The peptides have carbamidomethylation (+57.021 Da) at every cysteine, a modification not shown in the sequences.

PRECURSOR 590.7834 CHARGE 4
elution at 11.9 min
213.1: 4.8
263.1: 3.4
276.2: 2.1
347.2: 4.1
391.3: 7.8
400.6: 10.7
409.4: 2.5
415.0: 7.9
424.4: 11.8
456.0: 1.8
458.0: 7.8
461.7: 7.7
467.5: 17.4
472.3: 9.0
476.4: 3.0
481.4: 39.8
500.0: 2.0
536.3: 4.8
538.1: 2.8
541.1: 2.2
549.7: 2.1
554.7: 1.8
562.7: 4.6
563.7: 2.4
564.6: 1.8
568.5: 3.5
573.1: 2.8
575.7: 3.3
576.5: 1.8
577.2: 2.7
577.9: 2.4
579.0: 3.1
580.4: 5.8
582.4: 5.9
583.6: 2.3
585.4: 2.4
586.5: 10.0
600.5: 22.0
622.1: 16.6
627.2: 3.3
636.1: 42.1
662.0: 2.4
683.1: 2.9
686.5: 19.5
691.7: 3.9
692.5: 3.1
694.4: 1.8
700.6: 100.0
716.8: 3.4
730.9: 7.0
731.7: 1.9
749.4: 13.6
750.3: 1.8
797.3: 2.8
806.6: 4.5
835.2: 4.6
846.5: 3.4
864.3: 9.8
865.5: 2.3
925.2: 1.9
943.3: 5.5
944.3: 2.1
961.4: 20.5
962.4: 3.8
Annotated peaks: 347.2 [y3], 749.4 [y7], 864.3 [y8], 961.4 [y9], 481.4 [y9 2+], 600.5 [b9 2+], 636.1 [b10 2+], 424.4 [b10 3+], 700.6 [b11 2+], 467.5 [b11 3+], 806.6 [b13 2+], 586.5 [prec-H2O 4+], 750.3 [y7 isotope], 962.4 [y9 isotope]
Interpretation: FKQRPREEQAEPDGTDEAEK
Probability: 99%
Close rivals: none found
Formula: C98H154N30O38
Cleavages seen: 6 of 19
Observed mass: 2359.104 Da

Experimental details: organism=Caenorhabditis elegans. Conditions of this sample: strain: N2; genotype: wild type; material: whole worms; time: young adult; extract: amyloid enrichment (water-recovered, NaCl-precipitated insoluble fraction). Peptides were produced with trypsin as the protease. MS instrument: Orbitrap Fusion Lumos | fragmentation: HCD. Low-resolution MS/MS; allow 0.5 m/z on fragment masses.